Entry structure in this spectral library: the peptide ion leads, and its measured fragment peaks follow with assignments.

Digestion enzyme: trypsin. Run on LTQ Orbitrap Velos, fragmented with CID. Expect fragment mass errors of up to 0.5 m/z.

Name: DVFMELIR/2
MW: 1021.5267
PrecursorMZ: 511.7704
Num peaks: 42
175.1 1
187.1 7 a2
199.1 4
215.0 6
227.2 3
288.2 3 y2
317.1 2
362.2 5 b3
401.4 3 y3
404.8 13 y6^2+
423.2 1
451.3 1
453.2 1
464.9 2
466.2 1
467.4 1
475.3 1
476.3 1
483.4 3
484.3 1
489.1 1
493.3 8 b4
494.3 5
501.0 2
502.6 5
503.3 1
530.4 7 y4
562.8 2
568.8 4
569.5 1
600.4 3
601.1 1
606.6 100
607.5 2
622.3 3 b5
644.3 6
661.5 12 y5
735.4 4 b6
788.1 1
808.5 40 y6
809.6 2 y6 iso1
848.5 4 b7
Estimated confidence: 0.99

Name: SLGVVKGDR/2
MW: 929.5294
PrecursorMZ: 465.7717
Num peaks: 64
173.0 18 a2
174.0 2
175.1 9 y1
201.0 8 b2
228.1 2
242.2 1
258.1 18 b3
259.2 1
287.6 4 y5^2+
290.2 1
311.2 1
312.3 1
329.2 21 y3-H2O or a4
330.2 3
337.4 8 y6^2+
339.2 5 b4-H2O
344.4 1
347.2 21 y3
348.2 3
357.2 13 b4
358.2 2 b4 iso1
365.8 100 y7^2+
366.7 2
393.2 1
405.2 1
407.2 4
408.4 3
411.3 2
416.2 1
420.3 2
421.3 2
422.4 16 y8^2+
428.3 4 a5
429.2 2
433.6 2
437.2 1
438.3 4 b5-H2O
439.3 10
440.0 4
443.5 2
447.2 7
448.1 10
448.9 3
450.9 2
453.4 2
456.1 14 b5
457.0 20 precursor-H2O^2+
475.3 28 y4
476.3 5 y4 iso1
556.4 2
557.4 1
574.4 71 y5
575.4 17 y5 iso1
673.5 5 y6
674.5 2 y6 iso1
686.4 1
687.5 5
702.7 1
713.5 1
730.5 49 y7
731.5 16 y7 iso1
756.5 15 b8
757.5 7 b8 iso1
774.4 1
Estimated confidence: 0.99

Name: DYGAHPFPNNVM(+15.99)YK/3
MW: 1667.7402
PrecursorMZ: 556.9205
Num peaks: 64
219.1 1
233.1 1
247.1 2
251.1 13 a2
252.1 1
279.1 4
432.6 1
441.4 9 y7^2+
442.4 1
457.2 4 y3
475.4 2
491.5 2
492.4 2
499.5 1
500.5 2 b9^2+
507.0 1
510.6 2
512.7 2
515.7 1
516.4 1
518.7 2
524.7 3
525.4 2
530.4 1
533.5 2
534.5 1
535.6 2
538.4 2
539.5 5
540.2 2
542.2 2
544.6 6
545.5 10
547.2 3
548.1 4
598.1 1
606.8 1
620.3 4
621.5 1
631.9 1
632.5 2
664.1 1
667.5 4 y11^2+
670.5 3 y5
685.4 2
687.5 11 y12-NH3^2+
696.1 100 y12^2+
696.9 4
702.1 20
703.0 6
704.4 2
710.8 1
711.6 3
713.5 1
741.7 1
751.7 1
770.5 2
777.6 1
782.6 2
784.4 2
788.4 3 b7
789.5 1 b7 iso1
850.5 2
881.6 2 y7
Estimated confidence: 0.99

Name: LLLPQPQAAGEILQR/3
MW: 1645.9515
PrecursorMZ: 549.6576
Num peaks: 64
227.2 20 b2
303.1 18 y2
340.3 23 b3
403.2 25
416.3 50 y3
421.3 40
431.3 24 b8^2+
466.7 32 b9^2+
483.6 16
488.6 26
492.5 17
495.5 14 b10^2+
516.5 14
521.4 18
529.5 30 y4
531.4 58
532.3 49
533.4 32
534.5 18
536.3 25
537.1 35
537.8 35
540.1 48
541.0 17
541.9 79 y10^2+
565.5 35 b5
600.5 20
615.7 16
616.5 53 b12^2+
639.6 19
644.6 15
645.7 21
649.5 16
654.5 100 y12^2+
658.5 14 y5
659.5 15
660.7 27
663.7 24
673.0 42 b13^2+
679.4 18
680.5 14
687.5 18
696.3 23
701.8 14
709.7 15
711.0 65 y13^2+
712.2 25
713.2 15
714.1 18
715.5 72 y6
716.6 15 y6 iso1
721.3 62
722.1 22
730.7 21
731.7 45
732.7 15
737.1 20 b14^2+
750.1 20
758.8 25
786.6 18 y7
857.6 16 y8
861.6 18 b8
899.7 17
1118.7 17 b11
Estimated confidence: 0.99